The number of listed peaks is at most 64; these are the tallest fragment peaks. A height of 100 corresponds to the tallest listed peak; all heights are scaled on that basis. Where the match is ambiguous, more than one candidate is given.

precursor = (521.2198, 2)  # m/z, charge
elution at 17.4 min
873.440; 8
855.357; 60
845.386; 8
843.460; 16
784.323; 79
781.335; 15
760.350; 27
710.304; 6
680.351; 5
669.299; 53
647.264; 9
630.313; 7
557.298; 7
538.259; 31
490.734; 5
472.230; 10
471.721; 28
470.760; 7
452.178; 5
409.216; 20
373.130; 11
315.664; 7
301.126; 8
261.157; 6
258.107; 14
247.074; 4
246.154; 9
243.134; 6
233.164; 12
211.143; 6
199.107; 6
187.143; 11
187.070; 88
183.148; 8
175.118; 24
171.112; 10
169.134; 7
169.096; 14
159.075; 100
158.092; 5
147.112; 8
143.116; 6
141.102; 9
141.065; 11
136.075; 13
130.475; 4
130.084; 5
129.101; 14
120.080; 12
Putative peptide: DAADMEYAR (prob. 99%)
Mods: none | Calculated mass: 1040.4233 Da | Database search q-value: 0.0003 | Measured neutral mass: 1040.425 Da
Labelled peaks: 136.075 -> Imm-Y, 158.092 -> y_1-NH3, 159.075 -> a_2, 175.118 -> y_1, 187.070 -> b_2, 246.154 -> y_2, 247.074 -> internal-DM, 258.107 -> b_3, 373.130 -> b_4, 409.216 -> y_3, 538.259 -> y_4, 669.299 -> y_5, 784.323 -> y_6, 855.357 -> y_7

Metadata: Proteins were subjected to digestion with trypsin. Instrument: Orbitrap Exploris 480 (fragmentation by HCD).